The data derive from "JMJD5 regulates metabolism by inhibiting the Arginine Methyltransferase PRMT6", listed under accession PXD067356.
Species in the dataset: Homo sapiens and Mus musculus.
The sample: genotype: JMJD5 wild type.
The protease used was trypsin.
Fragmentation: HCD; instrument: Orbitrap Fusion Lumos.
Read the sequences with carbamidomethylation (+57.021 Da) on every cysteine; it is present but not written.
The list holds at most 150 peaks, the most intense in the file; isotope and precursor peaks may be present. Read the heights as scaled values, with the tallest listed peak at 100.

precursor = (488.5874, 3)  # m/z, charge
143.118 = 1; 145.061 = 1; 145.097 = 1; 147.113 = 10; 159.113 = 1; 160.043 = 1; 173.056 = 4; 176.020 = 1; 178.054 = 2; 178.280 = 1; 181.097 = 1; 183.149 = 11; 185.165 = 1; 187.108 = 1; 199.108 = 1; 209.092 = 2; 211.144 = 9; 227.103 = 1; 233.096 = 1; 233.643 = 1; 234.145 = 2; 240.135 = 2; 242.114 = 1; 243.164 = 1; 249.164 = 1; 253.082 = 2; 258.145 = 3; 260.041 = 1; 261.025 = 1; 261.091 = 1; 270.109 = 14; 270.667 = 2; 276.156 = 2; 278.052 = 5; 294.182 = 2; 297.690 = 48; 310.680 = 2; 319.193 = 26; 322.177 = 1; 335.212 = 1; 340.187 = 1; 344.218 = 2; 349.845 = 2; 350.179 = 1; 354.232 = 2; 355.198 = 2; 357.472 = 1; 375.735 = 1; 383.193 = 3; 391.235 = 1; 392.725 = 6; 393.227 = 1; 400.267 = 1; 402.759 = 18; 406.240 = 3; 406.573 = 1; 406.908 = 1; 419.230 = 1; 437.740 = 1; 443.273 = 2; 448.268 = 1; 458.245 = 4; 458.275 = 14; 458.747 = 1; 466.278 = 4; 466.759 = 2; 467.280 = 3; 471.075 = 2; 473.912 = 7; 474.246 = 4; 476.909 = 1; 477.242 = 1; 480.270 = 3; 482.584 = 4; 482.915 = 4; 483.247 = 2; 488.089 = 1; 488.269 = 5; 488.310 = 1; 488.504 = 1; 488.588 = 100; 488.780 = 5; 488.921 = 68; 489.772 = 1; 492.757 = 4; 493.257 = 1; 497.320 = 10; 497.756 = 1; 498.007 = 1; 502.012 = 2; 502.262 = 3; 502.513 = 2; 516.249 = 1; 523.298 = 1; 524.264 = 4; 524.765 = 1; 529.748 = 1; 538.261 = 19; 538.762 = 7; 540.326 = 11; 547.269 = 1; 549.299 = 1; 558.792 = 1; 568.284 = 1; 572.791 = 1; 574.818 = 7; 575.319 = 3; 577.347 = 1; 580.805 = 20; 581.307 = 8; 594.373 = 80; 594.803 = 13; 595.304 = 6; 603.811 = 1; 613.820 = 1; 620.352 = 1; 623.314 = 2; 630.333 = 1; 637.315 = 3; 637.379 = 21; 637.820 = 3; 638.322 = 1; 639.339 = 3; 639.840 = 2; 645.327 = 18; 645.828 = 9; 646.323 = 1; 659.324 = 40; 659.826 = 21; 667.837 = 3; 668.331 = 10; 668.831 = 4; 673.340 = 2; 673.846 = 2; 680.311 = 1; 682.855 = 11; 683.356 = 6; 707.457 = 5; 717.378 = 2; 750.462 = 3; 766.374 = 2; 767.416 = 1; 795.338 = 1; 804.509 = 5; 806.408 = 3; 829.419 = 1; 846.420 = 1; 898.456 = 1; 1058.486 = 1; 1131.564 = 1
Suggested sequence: TARAIRDMCLEK [confident]
Modifications: only the fixed ones; Mass error: +1.3 ppm; Matched intensity: 38%; Residues the ladder does not order: T1-R3, A4-R6
Fragment annotation: y1 147.113, y2 276.156, y5 680.311, y6 795.338, y9(2+) 568.284, b6(2+) 335.212, b7(2+) 392.725, b8(2+) 458.245, b9(2+) 538.261, b10(2+) 594.803, b11(2+) 659.324, y2-H2O 258.145, y10-NH3(2+) 637.820, y11-NH3(2+) 673.340, b7-NH3 767.416, b8-NH3 898.456, b9-NH3 1058.486, b9-NH3(2+) 529.748, a2 145.097, prec-H2O(3+) 482.584, prec-NH3(3+) 482.915, prec(3+) 488.588, b7(2+) isotope 393.227, b8(2+) isotope 458.747, prec-NH3(3+) isotope 483.247, prec(3+) isotope 488.921, b9(2+) isotope 538.762, b10(2+) isotope 595.304, y10-NH3(2+) isotope 638.322, b11(2+) isotope 659.826, y11-NH3(2+) isotope 673.846